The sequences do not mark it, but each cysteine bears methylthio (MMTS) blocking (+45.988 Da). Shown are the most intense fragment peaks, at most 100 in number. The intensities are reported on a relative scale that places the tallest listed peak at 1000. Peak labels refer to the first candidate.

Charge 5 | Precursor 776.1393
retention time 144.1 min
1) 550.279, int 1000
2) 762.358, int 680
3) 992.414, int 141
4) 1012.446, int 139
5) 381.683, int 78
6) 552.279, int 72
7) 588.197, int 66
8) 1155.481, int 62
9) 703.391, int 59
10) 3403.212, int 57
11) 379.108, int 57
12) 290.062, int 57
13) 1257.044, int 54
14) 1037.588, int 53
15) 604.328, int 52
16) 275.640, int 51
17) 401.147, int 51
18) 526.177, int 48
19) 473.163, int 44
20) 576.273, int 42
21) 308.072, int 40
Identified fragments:
y4 2+	275.640
b3-H2O	290.062
b3	308.072
b4	379.108
y6 2+	381.683
b5	526.177
y4	550.279
y6	762.358
y8	992.414
y9	1155.481
Potential peptides: {"ASCAFYPHGLGHM[Oxidation]LGLDVHDVGGNPNYDDPDPMFR": "toss-up, 60%"}

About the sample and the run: Sample: Saccharomyces cerevisiae. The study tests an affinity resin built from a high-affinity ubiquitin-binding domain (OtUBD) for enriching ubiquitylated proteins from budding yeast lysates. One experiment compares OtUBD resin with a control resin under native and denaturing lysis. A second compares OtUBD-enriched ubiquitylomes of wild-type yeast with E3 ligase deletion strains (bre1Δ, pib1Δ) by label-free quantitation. Enzyme used for proteolysis: trypsin. Analysis was carried out on Q Exactive.